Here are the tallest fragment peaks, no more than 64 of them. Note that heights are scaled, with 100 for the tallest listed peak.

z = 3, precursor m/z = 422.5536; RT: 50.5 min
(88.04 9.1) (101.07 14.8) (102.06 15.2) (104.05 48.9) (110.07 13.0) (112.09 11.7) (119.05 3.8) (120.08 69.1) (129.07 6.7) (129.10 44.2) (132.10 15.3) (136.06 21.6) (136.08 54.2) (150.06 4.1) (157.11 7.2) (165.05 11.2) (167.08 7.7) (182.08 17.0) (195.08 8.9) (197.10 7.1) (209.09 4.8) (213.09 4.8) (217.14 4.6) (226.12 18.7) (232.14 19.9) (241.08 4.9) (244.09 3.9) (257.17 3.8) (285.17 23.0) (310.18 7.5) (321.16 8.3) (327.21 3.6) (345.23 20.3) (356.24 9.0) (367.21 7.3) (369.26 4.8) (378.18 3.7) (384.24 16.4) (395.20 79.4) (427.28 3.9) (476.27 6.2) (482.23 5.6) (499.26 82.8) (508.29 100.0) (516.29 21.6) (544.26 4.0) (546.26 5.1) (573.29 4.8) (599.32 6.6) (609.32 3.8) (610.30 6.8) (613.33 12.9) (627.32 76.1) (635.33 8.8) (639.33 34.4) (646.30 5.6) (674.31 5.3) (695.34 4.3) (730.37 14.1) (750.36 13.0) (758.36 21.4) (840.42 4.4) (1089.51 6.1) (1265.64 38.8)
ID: RQVDQMLGRY (very high)
Modified residues: none
Calculated monoisotopic mass: 1264.6346 Da
Precursor error: +3.4 ppm
Intensity explained: 60%
Cleavages seen: 7 of 9
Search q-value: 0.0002
Organism: Homo sapiens
Precursor neutral mass: 1264.639 Da
Order not fixed by the main ion series: R1-Q2, G8-R9
Ions assigned: imm D = 88.04, imm Q = 101.07, imm M = 104.05, imm R-NH3 = 112.09, imm Y = 136.08, y1 = 182.08, DQ internal = 244.09, a2 = 257.17, b2 = 285.17, y2-NH3 = 321.16, LGR internal = 327.21, a3 = 356.24, b3-NH3 = 367.21, y3-NH3 = 378.18, b3 = 384.24, y3 = 395.20, b4-NH3 = 482.23, b4 = 499.26, y4 = 508.29, a5 = 599.32, b5-H2O = 609.32, b5-NH3 = 610.30, b5 = 627.32, y5 = 639.33, a6 = 730.37, y6-NH3 = 750.36, b6 = 758.36

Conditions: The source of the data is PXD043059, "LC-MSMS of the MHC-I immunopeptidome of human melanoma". Source species: Homo sapiens. Experimental condition: extract: MHC class I immunoprecipitated peptides. A protease was not used on the sample before the peptides were measured. Measurements were performed with orbitrap as the instrument.